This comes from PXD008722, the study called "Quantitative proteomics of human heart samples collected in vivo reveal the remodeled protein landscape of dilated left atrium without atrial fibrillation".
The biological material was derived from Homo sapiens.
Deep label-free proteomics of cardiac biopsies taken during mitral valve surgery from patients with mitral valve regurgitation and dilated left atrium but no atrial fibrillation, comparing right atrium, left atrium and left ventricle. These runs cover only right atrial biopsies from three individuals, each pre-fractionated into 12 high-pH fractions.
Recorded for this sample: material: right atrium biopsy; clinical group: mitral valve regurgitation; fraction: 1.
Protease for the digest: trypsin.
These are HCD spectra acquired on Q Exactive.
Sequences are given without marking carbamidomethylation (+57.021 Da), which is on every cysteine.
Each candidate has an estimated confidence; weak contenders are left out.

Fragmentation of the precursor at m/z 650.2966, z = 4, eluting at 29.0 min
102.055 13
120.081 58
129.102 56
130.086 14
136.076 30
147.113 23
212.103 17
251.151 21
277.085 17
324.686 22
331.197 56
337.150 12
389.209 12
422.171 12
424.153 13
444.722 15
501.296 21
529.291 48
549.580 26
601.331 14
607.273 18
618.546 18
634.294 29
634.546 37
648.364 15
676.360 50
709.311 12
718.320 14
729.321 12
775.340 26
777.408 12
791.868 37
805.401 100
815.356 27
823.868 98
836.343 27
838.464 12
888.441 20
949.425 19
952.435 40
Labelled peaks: 102.055 E immonium, 120.081 F immonium, 129.102 y1-H2O, 130.086 y1-NH3, 147.113 y1, 212.103 int(PN), 277.085 int(EM[+15.9949]), 331.197 y3, 424.153 int(FEM[+15.9949]), 501.296 a4, 529.291 b4, 549.580 y14+++, 607.273 y5, 634.294 parent-CH4SO++++, 634.546 parent-CH4SO++++ isotope, 648.364 a5, 676.360 b5, 709.311 y12-H2O++, 718.320 y12++, 775.340 y13++, 777.408 a6, 791.868 y14-CH4SO++, 805.401 b6, 815.356 y14-NH3++, 823.868 y14++, 836.343 y7, 888.441 b7-CH4SO, 949.425 y8, 952.435 b7
Match: LRCVFEM[+15.9949]PNENDKLNDM[+15.9949]EPSK, 99%
PTMs: oxidation on M7 and oxidation on M17; Calculated monoisotopic mass: 2597.1560 Da; Precursor error: +0.5 ppm; Bond coverage: 11 of 20; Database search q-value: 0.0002; Protein match: Vesicle-associated membrane protein-associated protein A (VAPA, Q9P0L0); Protein's organism: Homo sapiens; Observed mass: 2597.157 Da